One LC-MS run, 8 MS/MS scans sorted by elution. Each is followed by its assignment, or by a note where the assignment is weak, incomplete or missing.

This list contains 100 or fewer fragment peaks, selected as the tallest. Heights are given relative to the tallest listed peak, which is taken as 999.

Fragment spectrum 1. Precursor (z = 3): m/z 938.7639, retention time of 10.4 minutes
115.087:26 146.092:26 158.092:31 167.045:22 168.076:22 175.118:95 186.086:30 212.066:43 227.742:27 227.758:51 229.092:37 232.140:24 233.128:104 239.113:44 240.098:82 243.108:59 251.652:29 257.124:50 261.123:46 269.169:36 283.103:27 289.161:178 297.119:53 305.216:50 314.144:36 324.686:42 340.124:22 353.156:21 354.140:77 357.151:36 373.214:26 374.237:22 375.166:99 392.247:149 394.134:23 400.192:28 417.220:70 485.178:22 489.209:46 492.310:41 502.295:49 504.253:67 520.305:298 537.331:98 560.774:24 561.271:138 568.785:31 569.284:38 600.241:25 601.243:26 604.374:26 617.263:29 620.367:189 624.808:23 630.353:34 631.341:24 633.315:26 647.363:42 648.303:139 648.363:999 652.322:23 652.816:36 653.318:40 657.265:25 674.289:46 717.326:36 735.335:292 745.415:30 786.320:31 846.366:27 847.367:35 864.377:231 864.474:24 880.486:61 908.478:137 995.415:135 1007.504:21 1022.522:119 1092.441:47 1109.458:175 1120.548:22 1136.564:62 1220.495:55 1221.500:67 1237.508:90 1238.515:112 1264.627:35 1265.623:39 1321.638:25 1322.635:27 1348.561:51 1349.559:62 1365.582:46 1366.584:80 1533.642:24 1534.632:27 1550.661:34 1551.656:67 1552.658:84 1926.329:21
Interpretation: [TMTpro]-SQQPYNNQGQQQNMESSGSQGGR 0.99
Precursor mass error: -0.3 ppm
Bond coverage: 22 of 22
Protein's organism: Homo sapiens
Cleavage: one end was not made by the enzyme
Identified fragments:
m/z 158.092: y1-17
m/z 175.118: y1
m/z 186.086: internal-QG
m/z 229.092: internal-NN
m/z 232.140: y2
m/z 233.128: internal-PY-28
m/z 243.108: internal-NQ
m/z 257.124: internal-QQ
m/z 261.123: internal-PY
m/z 289.161: y3
m/z 305.216: intact tag
m/z 314.144: internal-QGQ
m/z 357.151: internal-NNQ
m/z 375.166: internal-PYN
m/z 392.247: b1
m/z 400.192: y4-17
m/z 417.220: y4
m/z 489.209: y10-18(2+)
m/z 492.310: a2
m/z 502.295: b2-18
m/z 504.253: y5
m/z 520.305: b2
m/z 561.271: y6
m/z 617.263: internal-PYNNQ
m/z 620.367: a3
m/z 630.353: b3-18
m/z 631.341: b3-17
m/z 648.303: y7
m/z 648.363: b3
m/z 674.289: y13-18(2+)
m/z 717.326: y8-18
m/z 735.335: y8
m/z 745.415: b4
m/z 846.366: y9-18
m/z 864.377: y9
m/z 880.486: a5
m/z 908.478: b5
m/z 995.415: y10
m/z 1022.522: b6
m/z 1092.441: y11-17
m/z 1109.458: y11
m/z 1136.564: b7
m/z 1220.495: y12-17
m/z 1221.500: y12-17+i
m/z 1237.508: y12
m/z 1238.515: y12+i
m/z 1264.627: b8
m/z 1265.623: b8+i
m/z 1321.638: b9
m/z 1322.635: b9+i
m/z 1348.561: y13-17
m/z 1349.559: y13-17+i
m/z 1365.582: y13
m/z 1533.642: y15-17
m/z 1550.661: y15

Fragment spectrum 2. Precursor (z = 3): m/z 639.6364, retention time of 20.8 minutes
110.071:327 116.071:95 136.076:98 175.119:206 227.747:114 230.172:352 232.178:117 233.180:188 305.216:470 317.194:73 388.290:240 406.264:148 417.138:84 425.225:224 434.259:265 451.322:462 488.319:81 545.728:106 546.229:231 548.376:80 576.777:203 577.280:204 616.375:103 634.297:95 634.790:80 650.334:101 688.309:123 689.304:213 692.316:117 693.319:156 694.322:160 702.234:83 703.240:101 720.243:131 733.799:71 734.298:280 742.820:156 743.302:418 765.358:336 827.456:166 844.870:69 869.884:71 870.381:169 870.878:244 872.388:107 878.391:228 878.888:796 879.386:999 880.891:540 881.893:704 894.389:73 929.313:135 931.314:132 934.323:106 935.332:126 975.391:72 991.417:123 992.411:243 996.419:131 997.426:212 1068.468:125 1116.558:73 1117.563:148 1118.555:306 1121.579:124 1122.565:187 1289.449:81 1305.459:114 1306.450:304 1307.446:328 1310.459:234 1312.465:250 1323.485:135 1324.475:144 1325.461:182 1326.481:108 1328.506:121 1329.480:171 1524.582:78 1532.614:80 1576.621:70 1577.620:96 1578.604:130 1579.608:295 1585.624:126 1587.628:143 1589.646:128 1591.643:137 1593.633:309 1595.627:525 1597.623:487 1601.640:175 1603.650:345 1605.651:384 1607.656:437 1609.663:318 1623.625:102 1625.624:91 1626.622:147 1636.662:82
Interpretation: unassigned

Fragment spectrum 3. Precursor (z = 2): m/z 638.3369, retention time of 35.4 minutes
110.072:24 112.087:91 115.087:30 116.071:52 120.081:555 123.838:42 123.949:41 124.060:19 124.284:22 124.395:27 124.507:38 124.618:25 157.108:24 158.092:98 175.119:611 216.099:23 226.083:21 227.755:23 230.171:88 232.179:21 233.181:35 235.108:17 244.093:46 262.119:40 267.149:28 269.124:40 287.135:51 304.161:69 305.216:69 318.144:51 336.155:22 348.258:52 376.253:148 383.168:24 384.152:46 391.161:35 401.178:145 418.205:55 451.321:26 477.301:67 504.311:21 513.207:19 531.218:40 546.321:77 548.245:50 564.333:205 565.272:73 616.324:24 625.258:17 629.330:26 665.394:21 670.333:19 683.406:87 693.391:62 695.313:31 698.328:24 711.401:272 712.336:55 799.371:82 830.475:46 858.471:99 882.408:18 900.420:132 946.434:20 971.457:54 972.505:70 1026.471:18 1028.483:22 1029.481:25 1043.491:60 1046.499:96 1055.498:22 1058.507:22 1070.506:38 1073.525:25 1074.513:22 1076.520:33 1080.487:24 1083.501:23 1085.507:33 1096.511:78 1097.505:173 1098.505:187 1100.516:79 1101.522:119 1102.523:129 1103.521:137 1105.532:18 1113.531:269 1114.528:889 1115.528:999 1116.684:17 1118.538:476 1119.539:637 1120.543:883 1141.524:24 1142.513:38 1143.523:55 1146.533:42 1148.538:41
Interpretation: [TMTpro]-ATSFFNER 0.99
Precursor mass error: +1.0 ppm
Bond coverage: 7 of 7
Protein's organism: Homo sapiens
Cleavage: one end was not made by the enzyme
Identified fragments:
m/z 112.087: Imm-R-17
m/z 120.081: Imm-F
m/z 157.108: y1-18
m/z 158.092: y1-17
m/z 175.119: y1
m/z 287.135: y2-17
m/z 304.161: y2
m/z 305.216: intact tag
m/z 318.144: internal-TSF-18
m/z 336.155: internal-TSF
m/z 348.258: a1
m/z 376.253: b1
m/z 391.161: internal-FNE
m/z 401.178: y3-17
m/z 418.205: y3
m/z 477.301: b2
m/z 546.321: b3-18
m/z 548.245: y4-17
m/z 564.333: b3
m/z 565.272: y4
m/z 629.330: precursor-18(2+)
m/z 683.406: a4
m/z 693.391: b4-18
m/z 695.313: y5-17
m/z 711.401: b4
m/z 712.336: y5
m/z 799.371: y6
m/z 830.475: a5
m/z 858.471: b5
m/z 882.408: y7-18
m/z 900.420: y7
m/z 972.505: b6

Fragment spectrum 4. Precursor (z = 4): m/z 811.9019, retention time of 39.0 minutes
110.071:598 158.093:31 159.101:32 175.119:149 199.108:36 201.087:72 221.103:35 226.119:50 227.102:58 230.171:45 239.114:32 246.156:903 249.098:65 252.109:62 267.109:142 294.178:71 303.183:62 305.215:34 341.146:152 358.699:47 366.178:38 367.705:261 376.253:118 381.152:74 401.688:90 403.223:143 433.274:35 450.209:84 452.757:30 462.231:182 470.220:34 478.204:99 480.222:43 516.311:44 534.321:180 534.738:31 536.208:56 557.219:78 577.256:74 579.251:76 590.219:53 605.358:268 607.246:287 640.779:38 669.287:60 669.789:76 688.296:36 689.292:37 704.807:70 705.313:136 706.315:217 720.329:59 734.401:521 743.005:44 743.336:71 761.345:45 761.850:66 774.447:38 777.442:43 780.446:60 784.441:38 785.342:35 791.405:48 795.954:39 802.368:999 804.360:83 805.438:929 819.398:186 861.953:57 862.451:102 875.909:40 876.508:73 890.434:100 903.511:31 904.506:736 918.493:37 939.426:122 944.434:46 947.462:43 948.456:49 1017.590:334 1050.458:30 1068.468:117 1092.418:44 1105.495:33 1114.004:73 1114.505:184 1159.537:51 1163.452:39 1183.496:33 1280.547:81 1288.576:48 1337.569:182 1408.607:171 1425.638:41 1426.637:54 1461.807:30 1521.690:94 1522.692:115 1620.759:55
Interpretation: [TMTpro]-AGTAEAVIPENHEVLAGPDEHPQDTDAR as its M+1 isotope 0.98
Bond coverage: 22 of 27
Protein's organism: Homo sapiens
Identified fragments:
m/z 110.071: Imm-H
m/z 158.093: y1-17
m/z 175.119: y1
m/z 199.108: internal-PE-28
m/z 201.087: internal-AE
m/z 226.119: internal-PQ
m/z 227.102: internal-PE
m/z 239.114: internal-HE-28
m/z 246.156: y2
m/z 249.098: internal-HE-18
m/z 252.109: internal-NH
m/z 267.109: internal-HE
m/z 305.215: intact tag
m/z 341.146: internal-PEN
m/z 366.178: internal-HEV
m/z 376.253: b1
m/z 381.152: internal-ENH
m/z 401.688: y7(2+)
m/z 433.274: b2
m/z 462.231: y4
m/z 470.220: y8(2+)
m/z 478.204: internal-PENH
m/z 480.222: internal-NHEV
m/z 516.311: b3-18
m/z 534.321: b3
m/z 534.738: y9(2+)
m/z 557.219: internal-PQDTD
m/z 577.256: y5
m/z 605.358: b4
m/z 607.246: internal-PENHE
m/z 640.779: y11(2+)
m/z 669.287: y12(2+)
m/z 669.789: y12(2+)+i
m/z 688.296: y6-17
m/z 704.807: y13(2+)
m/z 705.313: y6
m/z 706.315: internal-PENHEV
m/z 734.401: b5
m/z 743.005: y20(3+)
m/z 743.336: y20(3+)+i
m/z 761.345: y14(2+)
m/z 761.850: y14(2+)+i
m/z 777.442: a6
m/z 785.342: y7-17
m/z 802.368: y7
m/z 805.438: b6
m/z 861.953: b14(2+)
m/z 862.451: b14(2+)+i
m/z 876.508: a7
m/z 904.506: b7
m/z 918.493: b15(2+)
m/z 939.426: y8
m/z 1017.590: b8
m/z 1050.458: y9-18
m/z 1068.468: y9
m/z 1105.495: y20-17(2+)
m/z 1114.004: y20(2+)
m/z 1114.505: y20(2+)+i
m/z 1183.496: y10
m/z 1280.547: y11
m/z 1337.569: y12
m/z 1408.607: y13
m/z 1521.690: y14
m/z 1522.692: y14+i
m/z 1620.759: y15

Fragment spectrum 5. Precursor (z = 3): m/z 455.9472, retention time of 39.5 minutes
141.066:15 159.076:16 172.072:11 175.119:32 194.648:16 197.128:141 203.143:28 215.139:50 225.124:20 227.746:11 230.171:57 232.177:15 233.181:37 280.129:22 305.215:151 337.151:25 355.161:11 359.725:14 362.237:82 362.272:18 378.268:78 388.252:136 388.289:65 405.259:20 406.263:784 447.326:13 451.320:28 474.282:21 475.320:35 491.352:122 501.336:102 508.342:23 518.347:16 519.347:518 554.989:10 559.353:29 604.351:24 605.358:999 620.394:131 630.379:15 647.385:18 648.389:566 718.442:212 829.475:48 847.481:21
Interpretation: [TMTpro]-TIELD[Dehydrated]GK[TMTpro] 0.90
Precursor mass error: +2.7 ppm
Bond coverage: 6 of 6
Identified fragments:
m/z 305.215: intact tag
m/z 359.725: y4(2+)
m/z 378.268: a1
m/z 406.263: b1
m/z 451.320: y1
m/z 491.352: a2
m/z 501.336: b2-18
m/z 508.342: y2
m/z 519.347: b2
m/z 605.358: y3
m/z 620.394: a3
m/z 630.379: b3-18
m/z 648.389: b3
m/z 718.442: y4
m/z 829.475: y5-18
m/z 847.481: y5

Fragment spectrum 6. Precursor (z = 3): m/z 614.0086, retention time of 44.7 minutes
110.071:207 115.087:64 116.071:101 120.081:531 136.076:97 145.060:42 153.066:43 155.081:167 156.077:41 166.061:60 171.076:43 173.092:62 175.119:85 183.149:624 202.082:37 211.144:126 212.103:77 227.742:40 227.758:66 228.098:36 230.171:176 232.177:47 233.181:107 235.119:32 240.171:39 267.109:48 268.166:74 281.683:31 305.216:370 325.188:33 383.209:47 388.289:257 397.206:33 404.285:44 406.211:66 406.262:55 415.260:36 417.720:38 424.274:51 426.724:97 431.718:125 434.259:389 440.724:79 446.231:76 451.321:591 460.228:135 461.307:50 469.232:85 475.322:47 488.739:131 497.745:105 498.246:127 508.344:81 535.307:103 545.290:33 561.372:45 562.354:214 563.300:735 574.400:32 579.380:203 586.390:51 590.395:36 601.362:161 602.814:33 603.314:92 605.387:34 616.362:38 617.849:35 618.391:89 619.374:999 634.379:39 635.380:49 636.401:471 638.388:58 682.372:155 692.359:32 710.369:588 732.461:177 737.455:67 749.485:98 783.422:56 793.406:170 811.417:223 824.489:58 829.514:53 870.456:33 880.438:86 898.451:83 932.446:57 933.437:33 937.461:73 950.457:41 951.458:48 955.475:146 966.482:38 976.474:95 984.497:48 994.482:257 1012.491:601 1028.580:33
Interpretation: unassigned

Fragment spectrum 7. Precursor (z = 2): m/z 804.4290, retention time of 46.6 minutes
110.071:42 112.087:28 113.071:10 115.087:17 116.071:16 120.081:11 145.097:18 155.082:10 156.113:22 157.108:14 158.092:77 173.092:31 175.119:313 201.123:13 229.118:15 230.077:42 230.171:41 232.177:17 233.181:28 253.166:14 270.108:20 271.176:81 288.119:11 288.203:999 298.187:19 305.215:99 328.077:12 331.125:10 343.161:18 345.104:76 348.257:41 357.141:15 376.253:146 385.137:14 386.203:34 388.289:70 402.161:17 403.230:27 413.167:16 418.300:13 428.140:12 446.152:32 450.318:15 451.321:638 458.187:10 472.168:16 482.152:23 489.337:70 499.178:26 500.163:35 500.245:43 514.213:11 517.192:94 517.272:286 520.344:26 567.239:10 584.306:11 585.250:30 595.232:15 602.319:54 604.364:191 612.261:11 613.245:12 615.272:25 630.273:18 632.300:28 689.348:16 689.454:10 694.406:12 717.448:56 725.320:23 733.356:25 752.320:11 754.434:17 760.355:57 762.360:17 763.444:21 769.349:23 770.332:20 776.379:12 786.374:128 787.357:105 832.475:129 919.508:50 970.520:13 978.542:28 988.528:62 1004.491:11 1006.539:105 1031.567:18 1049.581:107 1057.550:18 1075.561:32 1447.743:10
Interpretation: [TMTpro]-ALDLDSSC[Trioxidation]K[TMTpro] 0.90
Precursor mass error: +4.0 ppm
Bond coverage: 8 of 8
Protein's organism: Homo sapiens
Identified fragments:
m/z 305.215: intact tag
m/z 348.257: a1
m/z 376.253: b1
m/z 451.321: y1
m/z 489.337: b2
m/z 584.306: y2-18
m/z 602.319: y2
m/z 604.364: b3
m/z 689.348: y3
m/z 689.454: a4
m/z 717.448: b4
m/z 776.379: y4
m/z 832.475: b5
m/z 919.508: b6
m/z 978.542: a7
m/z 988.528: b7-18
m/z 1004.491: y6
m/z 1006.539: b7

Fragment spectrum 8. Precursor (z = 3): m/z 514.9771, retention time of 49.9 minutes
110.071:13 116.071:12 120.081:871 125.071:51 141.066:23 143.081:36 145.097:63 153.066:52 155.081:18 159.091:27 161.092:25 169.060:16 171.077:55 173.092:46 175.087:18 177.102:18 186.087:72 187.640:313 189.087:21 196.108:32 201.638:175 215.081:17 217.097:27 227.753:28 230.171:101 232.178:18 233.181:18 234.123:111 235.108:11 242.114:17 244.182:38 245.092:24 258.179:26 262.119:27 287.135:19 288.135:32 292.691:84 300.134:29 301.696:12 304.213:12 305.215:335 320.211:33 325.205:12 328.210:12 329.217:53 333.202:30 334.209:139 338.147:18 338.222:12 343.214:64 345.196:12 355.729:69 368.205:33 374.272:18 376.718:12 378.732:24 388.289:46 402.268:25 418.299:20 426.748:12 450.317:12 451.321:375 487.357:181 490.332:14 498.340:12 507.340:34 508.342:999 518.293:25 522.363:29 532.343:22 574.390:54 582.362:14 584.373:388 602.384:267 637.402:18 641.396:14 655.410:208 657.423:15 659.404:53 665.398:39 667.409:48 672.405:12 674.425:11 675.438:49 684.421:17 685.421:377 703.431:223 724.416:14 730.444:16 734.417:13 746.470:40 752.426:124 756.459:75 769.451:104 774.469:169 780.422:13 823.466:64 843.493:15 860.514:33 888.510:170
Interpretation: [TMTpro]-PLSTANFGK[TMTpro] 0.99
Precursor mass error: +2.1 ppm
Bond coverage: 7 of 8
Protein's organism: Homo sapiens
Identified fragments:
m/z 120.081: Imm-F
m/z 145.097: internal-TA-28
m/z 155.081: internal-TA-18
m/z 161.092: internal-ST-28
m/z 171.077: internal-ST-18
m/z 173.092: internal-TA
m/z 186.087: internal-AN
m/z 189.087: internal-ST
m/z 234.123: internal-NF-28
m/z 262.119: internal-NF
m/z 287.135: internal-TAN
m/z 305.215: intact tag
m/z 328.210: y3(2+)
m/z 374.272: a1
m/z 376.718: y4-17(2+)
m/z 402.268: b1
m/z 451.321: y1
m/z 487.357: a2
m/z 490.332: y2-18
m/z 508.342: y2
m/z 574.390: a3
m/z 584.373: b3-18
m/z 602.384: b3
m/z 637.402: y3-18
m/z 655.410: y3
m/z 675.438: a4
m/z 685.421: b4-18
m/z 703.431: b4
m/z 746.470: a5
m/z 752.426: y4-17
m/z 756.459: b5-18
m/z 769.451: y4
m/z 774.469: b5
m/z 823.466: y5-17
m/z 860.514: a6
m/z 888.510: b6

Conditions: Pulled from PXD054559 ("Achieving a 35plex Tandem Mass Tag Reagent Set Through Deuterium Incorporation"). Taxonomy: Homo sapiens. Experimental condition: material: cells. The digest was prepared with trypsin. Acquired with HCD fragmentation.